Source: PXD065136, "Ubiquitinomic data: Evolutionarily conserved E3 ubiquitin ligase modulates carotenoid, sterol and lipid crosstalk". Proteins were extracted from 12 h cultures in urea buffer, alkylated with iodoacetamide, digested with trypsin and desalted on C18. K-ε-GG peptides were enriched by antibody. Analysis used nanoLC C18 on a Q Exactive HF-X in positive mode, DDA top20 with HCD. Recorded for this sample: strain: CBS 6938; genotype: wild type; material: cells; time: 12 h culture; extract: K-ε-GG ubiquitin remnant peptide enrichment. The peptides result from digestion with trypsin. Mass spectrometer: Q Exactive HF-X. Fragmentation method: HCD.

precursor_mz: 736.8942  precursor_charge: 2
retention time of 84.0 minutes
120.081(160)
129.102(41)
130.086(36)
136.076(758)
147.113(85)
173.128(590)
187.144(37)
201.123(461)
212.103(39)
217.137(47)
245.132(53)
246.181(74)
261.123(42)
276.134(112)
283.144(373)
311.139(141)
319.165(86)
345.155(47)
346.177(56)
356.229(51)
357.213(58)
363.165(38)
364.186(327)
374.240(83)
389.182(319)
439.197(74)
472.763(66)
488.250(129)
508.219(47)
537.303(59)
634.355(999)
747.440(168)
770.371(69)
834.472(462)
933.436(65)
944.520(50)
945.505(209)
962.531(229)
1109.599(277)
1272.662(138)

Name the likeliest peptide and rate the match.
SIYFQSLPYQVK, 99%

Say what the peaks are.
120.081: imm F, 129.102: y1-H2O, 130.086: y1-NH3, 136.076: imm Y, 147.113: y1, 173.128: a2, 201.123: b2, 246.181: y2, 261.123: int. PY, 276.134: int. FQ, 283.144: int. YF-CO, 311.139: int. YF, 345.155: int. FQS-H2O, 346.177: b3-H2O, 356.229: y3-H2O, 357.213: y3-NH3, 363.165: int. FQS, 364.186: b3, 374.240: y3, 389.182: int. PYQ, 439.197: int. YFQ, 472.763: y8-H2O++, 488.250: int. PYQV, 537.303: y4, 634.355: y5, 747.440: y6, 834.472: y7, 944.520: y8-H2O, 945.505: y8-NH3, 962.531: y8, 1109.599: y9, 1272.662: y10